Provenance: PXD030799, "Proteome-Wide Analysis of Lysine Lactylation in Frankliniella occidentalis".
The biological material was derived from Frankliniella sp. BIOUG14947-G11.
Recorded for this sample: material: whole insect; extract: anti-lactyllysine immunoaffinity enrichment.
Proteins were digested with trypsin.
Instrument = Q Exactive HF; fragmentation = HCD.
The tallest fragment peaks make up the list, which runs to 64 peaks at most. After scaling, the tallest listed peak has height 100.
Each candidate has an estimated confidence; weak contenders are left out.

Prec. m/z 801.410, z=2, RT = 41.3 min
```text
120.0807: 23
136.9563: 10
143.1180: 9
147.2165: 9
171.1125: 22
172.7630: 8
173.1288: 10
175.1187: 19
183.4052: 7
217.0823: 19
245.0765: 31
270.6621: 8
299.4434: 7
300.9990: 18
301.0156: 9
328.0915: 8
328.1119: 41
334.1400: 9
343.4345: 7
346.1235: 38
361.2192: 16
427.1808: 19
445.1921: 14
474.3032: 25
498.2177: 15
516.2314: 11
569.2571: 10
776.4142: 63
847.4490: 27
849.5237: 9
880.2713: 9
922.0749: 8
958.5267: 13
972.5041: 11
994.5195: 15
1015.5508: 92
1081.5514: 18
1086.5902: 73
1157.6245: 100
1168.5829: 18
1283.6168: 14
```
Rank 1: DETVAAGQNELLK[+58.0055]R
Posterior probability: 0.75
Marked peaks:
mz,ion
175.1187,y1+
361.2192,y2+
474.3032,y3+
958.5267,y7+
1015.5508,y8+
1086.5902,y9+
1157.6245,y10+
245.0765,b2+
346.1235,b3+
445.1921,b4+
516.2314,b5+
328.1119,b3-H2O+
427.1808,b4-H2O+
498.2177,b5-H2O+
569.2571,b6-H2O+
217.0823,a2+
143.1180,internal VA-CO
171.1125,internal VA